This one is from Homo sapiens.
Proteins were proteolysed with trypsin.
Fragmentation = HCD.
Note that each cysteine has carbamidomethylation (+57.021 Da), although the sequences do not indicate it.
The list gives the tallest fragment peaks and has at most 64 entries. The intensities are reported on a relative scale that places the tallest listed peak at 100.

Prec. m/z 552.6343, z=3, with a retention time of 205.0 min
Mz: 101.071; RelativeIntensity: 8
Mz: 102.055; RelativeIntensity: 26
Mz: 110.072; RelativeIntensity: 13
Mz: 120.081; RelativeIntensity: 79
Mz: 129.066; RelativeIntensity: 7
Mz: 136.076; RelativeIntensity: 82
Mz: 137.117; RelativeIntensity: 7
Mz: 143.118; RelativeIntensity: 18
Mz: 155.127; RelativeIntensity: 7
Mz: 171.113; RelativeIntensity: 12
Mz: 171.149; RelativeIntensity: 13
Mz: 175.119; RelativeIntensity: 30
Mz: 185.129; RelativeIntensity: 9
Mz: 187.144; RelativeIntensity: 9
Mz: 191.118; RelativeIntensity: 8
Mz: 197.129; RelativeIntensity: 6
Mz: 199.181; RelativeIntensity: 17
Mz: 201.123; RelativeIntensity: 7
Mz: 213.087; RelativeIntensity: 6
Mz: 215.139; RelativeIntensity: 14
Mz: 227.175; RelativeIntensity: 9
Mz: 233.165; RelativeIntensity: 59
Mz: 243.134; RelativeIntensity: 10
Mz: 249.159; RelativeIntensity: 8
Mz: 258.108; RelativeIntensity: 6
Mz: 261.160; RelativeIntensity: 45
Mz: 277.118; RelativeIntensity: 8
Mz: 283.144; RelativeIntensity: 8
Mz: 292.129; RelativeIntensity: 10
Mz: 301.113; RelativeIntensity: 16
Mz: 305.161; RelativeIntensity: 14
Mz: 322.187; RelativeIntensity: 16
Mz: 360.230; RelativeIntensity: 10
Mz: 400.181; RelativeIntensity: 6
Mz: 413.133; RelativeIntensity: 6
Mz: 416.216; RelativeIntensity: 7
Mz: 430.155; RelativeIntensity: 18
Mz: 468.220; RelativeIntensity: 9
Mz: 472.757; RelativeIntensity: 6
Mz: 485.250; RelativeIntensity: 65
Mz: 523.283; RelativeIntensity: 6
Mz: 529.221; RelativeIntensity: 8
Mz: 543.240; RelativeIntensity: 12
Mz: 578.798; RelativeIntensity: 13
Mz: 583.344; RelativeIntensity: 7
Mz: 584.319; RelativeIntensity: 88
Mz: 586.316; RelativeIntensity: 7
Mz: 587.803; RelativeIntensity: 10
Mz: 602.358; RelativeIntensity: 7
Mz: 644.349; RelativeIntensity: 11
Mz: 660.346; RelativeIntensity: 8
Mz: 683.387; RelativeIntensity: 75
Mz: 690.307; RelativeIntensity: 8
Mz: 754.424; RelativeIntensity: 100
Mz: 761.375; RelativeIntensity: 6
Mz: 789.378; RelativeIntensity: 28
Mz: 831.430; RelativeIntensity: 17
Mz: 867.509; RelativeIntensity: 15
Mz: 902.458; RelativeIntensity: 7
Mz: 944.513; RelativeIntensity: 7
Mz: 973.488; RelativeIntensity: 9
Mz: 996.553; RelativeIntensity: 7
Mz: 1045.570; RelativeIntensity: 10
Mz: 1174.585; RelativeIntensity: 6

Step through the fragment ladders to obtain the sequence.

Neutral mass 1654.881 Da (precursor m/z 552.6343, 3+).

Here is the y series, read from the C-terminus and starting from water plus a proton (19.018):
y1 175.119: +156.101 = R
y2 322.187: +147.068 = F
y3 485.250: +163.063 = Y
y4 584.319: +99.069 = V
y5 683.387: +99.068 = V
y6 754.424: +71.037 = A
y7 867.509: +113.085 = L/I
y8 996.553: +129.044 = E
Delta mass, final y ion to intact peptide (MH+): 659.34 = unidentified residues

b-ion series, N-terminus onward, starting at 1.007 (a proton):
b2 261.160: +260.153 = a gap (could be F + L/I, in either order)
b3 360.230: +99.070 = V
b 789.378: +429.148 = unidentified residues
b 902.458: +113.080 = L/I

Between the cleavages of b 360.230 and y 996.553, by the precursor mass: 300.11 = a gap (could be H + Y, or N + W, in either order)

These steps get as far as {260.153}V{300.11}ELAVVYFR, leaving the gaps open. L stands for leucine or isoleucine, which have the same mass.

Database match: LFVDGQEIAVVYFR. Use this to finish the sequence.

260.153: LF, 260.152 by calculation
300.11: DGQ, 300.107 by calculation
Whole peptide: calculated 1654.872 Da, measured 1654.881.

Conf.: 0.99
Fragment matches: imm(Q) at 101.07 | imm(E) at 102.06 | imm(F) at 120.08 | imm(Y) at 136.08 | int AV-CO at 143.12 | int AV at 171.11 | y(1) at 175.12 | int IA at 185.13 | int EI-CO at 215.14 | a(2) at 233.17 | int EI at 243.13 | int QE at 258.11 | b(2) at 261.16 | int DGQ at 301.11 | y(2)-NH3 at 305.16 | y(2) at 322.19 | b(3) at 360.23 | int VDGQ at 400.18 | int DGQE at 430.16 | y(3)-NH3 at 468.22 | y(3) at 485.25 | y(4) at 584.32 | y(5) at 683.39 | y(6) at 754.42 | b(7) at 789.38 | y(7) at 867.51 | b(8) at 902.46 | y(8) at 996.55